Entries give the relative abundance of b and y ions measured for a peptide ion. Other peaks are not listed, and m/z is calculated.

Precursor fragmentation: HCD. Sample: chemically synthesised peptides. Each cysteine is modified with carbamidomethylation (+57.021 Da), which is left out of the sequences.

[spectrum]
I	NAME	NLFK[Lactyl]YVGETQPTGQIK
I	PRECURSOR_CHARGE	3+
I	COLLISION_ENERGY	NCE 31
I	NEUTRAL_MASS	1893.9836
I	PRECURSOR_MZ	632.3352
No.	peak_mz	RelativeIntensity	Ion
1	147.113	17	y1
2	228.134	17	b2
3	260.197	6	y2
4	322.192	16	y6++
5	369.695	1	b5++
6	375.203	14	b3
7	388.255	2	y3
8	419.229	2	b6++
9	436.745	1	y8++
10	445.277	16	y4
11	447.740	3	b7++
12	512.261	5	b8++
13	546.325	13	y5
14	575.319	21	b4
15	579.312	1	y11++
16	643.377	100	y6
17	675.340	5	b11++
18	738.382	15	b5
19	771.436	4	y7
20	818.404	1	b14++
21	834.436	2	y14++
22	837.451	11	b6
23	872.484	4	y8
24	894.472	2	b7
25	1001.526	1	y9
26	1023.515	11	b8
27	1058.548	4	y10
28	1124.562	1	b9
29	1157.616	3	y11
30	1252.621	1	b10
31	1320.679	1	y12

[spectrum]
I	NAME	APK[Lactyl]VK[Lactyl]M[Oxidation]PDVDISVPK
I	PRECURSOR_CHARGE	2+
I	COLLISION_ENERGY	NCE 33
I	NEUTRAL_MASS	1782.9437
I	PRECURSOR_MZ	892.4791
No.	peak_mz	RelativeIntensity	Ion
1	147.113	35	y1
2	169.097	11	b2
3	244.166	100	y2
4	343.234	6	y3
5	369.213	85	b3
6	430.266	10	y4
7	468.282	37	b4
8	543.350	9	y5
9	668.398	11	b5
10	815.433	36	b6
11	856.961	8	y14++
12	969.525	36	y9
13	1116.561	10	y10
14	1126.581	12	b9
15	1241.608	15	b10
16	1316.677	21	y11

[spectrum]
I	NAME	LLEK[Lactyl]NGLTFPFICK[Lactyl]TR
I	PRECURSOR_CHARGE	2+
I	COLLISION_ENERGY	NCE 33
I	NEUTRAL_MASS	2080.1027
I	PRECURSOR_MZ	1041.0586
No.	peak_mz	RelativeIntensity	Ion
1	175.119	89	y1
2	227.175	100	b2
3	276.167	28	y2
4	356.218	34	b3
5	476.283	30	y3
6	556.334	42	b4
7	727.398	29	b6
8	749.397	11	y5
9	1411.740	70	y11

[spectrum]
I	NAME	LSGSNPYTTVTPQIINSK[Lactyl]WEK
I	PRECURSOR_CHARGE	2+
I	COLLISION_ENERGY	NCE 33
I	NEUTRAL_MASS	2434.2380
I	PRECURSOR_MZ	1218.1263
No.	peak_mz	RelativeIntensity	Ion
1	147.113	4	y1
2	201.123	7	b2
3	258.145	7	b3
4	276.155	5	y2
5	459.220	13	b5
6	462.235	19	y3
7	556.273	3	b6
8	657.856	1	y10++
9	662.351	17	y4
10	708.380	2	y11++
11	719.336	6	b7
12	749.383	20	y5
13	820.384	5	b8
14	863.426	38	y6
15	921.431	4	b9
16	976.510	28	y7
17	989.020	1	y16++
18	1020.500	2	b10
19	1089.594	12	y8
20	1121.547	2	b11
21	1217.652	5	y9
22	1314.705	100	y10
23	1415.753	59	y11
24	1514.821	18	y12
25	1615.869	19	y13
26	1716.917	13	y14
27	1879.980	3	y15
28	1977.033	6	y16

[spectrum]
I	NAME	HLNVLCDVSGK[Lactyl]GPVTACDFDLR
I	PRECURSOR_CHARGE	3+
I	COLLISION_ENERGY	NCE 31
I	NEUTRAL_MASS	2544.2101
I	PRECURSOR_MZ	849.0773
No.	peak_mz	RelativeIntensity	Ion
1	175.119	30	y1
2	251.150	27	b2
3	288.203	100	y2
4	365.193	11	b3
5	403.230	19	y3
6	464.262	43	b4
7	548.266	5	b10++
8	550.298	27	y4
9	577.346	34	b5
10	597.285	2	y10++
11	625.795	27	y11++
12	665.325	18	y5
13	676.835	7	b12++
14	737.376	1	b6
15	754.364	1	y13++
16	774.896	6	b14++
17	825.356	1	y6
18	847.414	1	y15++
19	904.928	2	y16++
20	998.467	1	b18++
21	1095.525	19	b10
22	1096.509	6	y9
23	1250.583	64	y11
24	1352.663	28	b12
25	1507.721	3	y13

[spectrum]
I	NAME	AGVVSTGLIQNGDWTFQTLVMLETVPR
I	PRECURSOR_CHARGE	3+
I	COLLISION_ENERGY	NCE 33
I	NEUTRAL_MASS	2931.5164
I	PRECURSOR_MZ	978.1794
No.	peak_mz	RelativeIntensity	Ion
1	129.066	10	b2
2	175.119	100	y1
3	228.134	48	b3
4	272.172	28	y2
5	327.203	15	b4
6	371.240	16	y3
7	714.414	19	y6
8	845.455	41	y7
9	926.531	11	b10
10	944.523	65	y8
11	1057.607	31	y9
12	1158.655	41	y10
13	1286.714	17	y11

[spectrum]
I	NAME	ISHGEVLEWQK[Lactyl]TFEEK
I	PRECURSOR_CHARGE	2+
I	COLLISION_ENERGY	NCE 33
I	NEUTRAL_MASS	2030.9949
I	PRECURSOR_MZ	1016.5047
No.	peak_mz	RelativeIntensity	Ion
1	147.113	66	y1
2	201.123	25	b2
3	276.155	62	y2
4	338.182	76	b3
5	395.204	40	b4
6	405.198	21	y3
7	524.246	91	b5
8	552.266	63	y4
9	623.315	100	b6
10	653.314	88	y5
11	736.399	31	b7
12	853.430	71	y6
13	865.441	59	b8
14	916.447	72	y14++
15	959.963	28	y15++
16	981.489	39	y7
17	1051.521	33	b9
18	1167.568	74	y8
19	1179.579	55	b10
20	1296.611	88	y9
21	1379.695	15	b11
22	1409.695	81	y10
23	1508.763	45	y11
24	1694.827	51	y13

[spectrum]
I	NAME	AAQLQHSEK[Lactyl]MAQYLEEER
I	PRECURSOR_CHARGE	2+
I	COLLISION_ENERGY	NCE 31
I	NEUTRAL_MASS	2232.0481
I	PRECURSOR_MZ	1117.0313
No.	peak_mz	RelativeIntensity	Ion
1	136.074	18	immonium Y
2	175.119	78	y1
3	271.140	100	b3
4	304.162	61	y2
5	384.224	66	b4
6	433.204	28	y3
7	512.283	35	b5
8	562.247	35	y4
9	649.342	40	b6
10	675.331	78	y5
11	736.374	7	b7
12	779.870	18	b13++
13	838.394	36	y6
14	861.394	54	y13++
15	865.416	14	b8
16	966.453	4	y7
17	1029.975	25	b17++
18	1037.490	76	y8
19	1065.532	56	b9
20	1081.513	8	y17++
21	1168.530	8	y9
22	1196.573	16	b10
23	1497.689	5	y11
24	1584.721	49	y12
25	1671.816	7	b14
26	1721.780	33	y13
27	1800.859	2	b15

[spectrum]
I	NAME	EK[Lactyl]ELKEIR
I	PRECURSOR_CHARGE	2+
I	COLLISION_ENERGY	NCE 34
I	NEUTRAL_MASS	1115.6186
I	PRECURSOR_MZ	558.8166
No.	peak_mz	RelativeIntensity	Ion
1	175.119	90	y1
2	288.203	12	y2
3	330.166	8	b2
4	459.209	18	b3
5	471.761	12	b7++
6	572.293	100	b4
7	700.388	24	b5